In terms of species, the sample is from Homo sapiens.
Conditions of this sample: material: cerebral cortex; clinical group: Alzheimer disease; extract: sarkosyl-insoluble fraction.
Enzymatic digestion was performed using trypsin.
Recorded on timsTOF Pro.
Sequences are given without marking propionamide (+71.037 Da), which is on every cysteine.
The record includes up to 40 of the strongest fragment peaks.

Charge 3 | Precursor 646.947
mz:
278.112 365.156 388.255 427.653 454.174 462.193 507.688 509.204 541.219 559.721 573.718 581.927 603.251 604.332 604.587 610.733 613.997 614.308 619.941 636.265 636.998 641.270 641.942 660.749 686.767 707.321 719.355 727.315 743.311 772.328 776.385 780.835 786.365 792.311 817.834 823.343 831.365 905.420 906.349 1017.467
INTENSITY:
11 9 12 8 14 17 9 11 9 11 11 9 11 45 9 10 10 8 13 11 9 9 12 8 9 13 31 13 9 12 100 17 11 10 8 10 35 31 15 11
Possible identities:
  GGYTM[+15.9949]HQDQEGDTDAGLK | confident, 99%
PTMs: oxidation on M5 | Intensity explained: 59% | Cleavages seen: 9 of 17 | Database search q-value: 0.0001 | Neutral mass: 1937.819 Da | Order not shown by the fragments: G1-Y3, H6-D8, T13-D14, A15-K18
What each peak is:
m/z 776.385: y8
m/z 604.332: y6
m/z 831.365: y15²⁺
m/z 719.355: y7
m/z 905.420: y9
m/z 780.835: y14²⁺
m/z 906.349: b8
m/z 727.315: b7-CH4SO
m/z 707.321: y13²⁺
m/z 388.255: y4
m/z 772.328: y14-NH3²⁺
m/z 573.718: b10-NH3²⁺
m/z 278.112: b3
m/z 610.733: b11²⁺
m/z 641.270: p-NH3³⁺